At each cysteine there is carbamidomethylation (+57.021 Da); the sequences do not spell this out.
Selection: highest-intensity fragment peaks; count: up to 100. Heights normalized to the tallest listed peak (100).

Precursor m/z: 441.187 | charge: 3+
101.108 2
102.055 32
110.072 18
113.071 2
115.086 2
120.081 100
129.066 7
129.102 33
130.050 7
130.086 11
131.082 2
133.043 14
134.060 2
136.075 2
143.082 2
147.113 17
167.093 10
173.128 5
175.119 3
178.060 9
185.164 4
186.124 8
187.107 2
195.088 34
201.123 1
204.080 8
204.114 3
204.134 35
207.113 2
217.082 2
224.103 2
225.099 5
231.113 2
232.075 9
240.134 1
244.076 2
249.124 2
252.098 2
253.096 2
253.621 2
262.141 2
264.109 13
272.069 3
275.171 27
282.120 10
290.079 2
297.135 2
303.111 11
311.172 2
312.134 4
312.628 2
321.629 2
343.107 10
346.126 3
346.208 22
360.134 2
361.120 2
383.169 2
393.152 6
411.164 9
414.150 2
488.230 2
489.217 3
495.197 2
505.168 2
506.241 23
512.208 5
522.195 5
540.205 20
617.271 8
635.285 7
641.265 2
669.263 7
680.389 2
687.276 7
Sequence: GHSEEFECAAGK (99%)
Modifications: only the fixed ones
Bonds covered: 10 of 11
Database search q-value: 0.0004
Source protein: Uncharacterized protein (DPMN_031324, A0A9D4RH80)
Protein positions: 956-967
Neutral mass: 1320.539 Da
Residues the ladder does not order: G1-H2
Annotated peaks: 147.113: y1 | 204.134: y2 | 275.171: y3 | 346.208: y4 | 506.241: y5 | 253.621: y5 2+ | 635.285: y6 | 195.088: b2 | 282.120: b3 | 411.164: b4 | 540.205: b5 | 687.276: b6 | 129.102: y1-H2O | 130.086: y1-NH3 | 186.124: y2-H2O | 187.107: y2-NH3 | 489.217: y5-NH3 | 617.271: y6-H2O | 383.169: y7-NH3 2+ | 512.208: y9-NH3 2+ | 264.109: b3-H2O | 393.152: b4-H2O | 522.195: b5-H2O | 669.263: b6-H2O | 167.093: a2 | 115.086: int(AA-CO) | 129.066: int(AG) | 143.082: int(AA) | 204.080: int(CA-CO) | 217.082: int(SE) | 225.099: int(HS) | 232.075: int(CA) | 272.069: int(EC-H2O) | 290.079: int(EC) | 303.111: int(CAA) | 343.107: int(ECA-H2O) | 346.126: int(SEE) | 360.134: int(CAAG) | 361.120: int(ECA) | 101.108: imm. K | 102.055: imm. E | 110.072: imm. H | 120.081: imm. F | 133.043: imm. C(cam)

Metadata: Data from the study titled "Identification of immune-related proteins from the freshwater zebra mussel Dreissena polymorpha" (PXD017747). The biological material was derived from Dreissena polymorpha. Peptides were generated by digestion with trypsin. MS used: Q Exactive HF.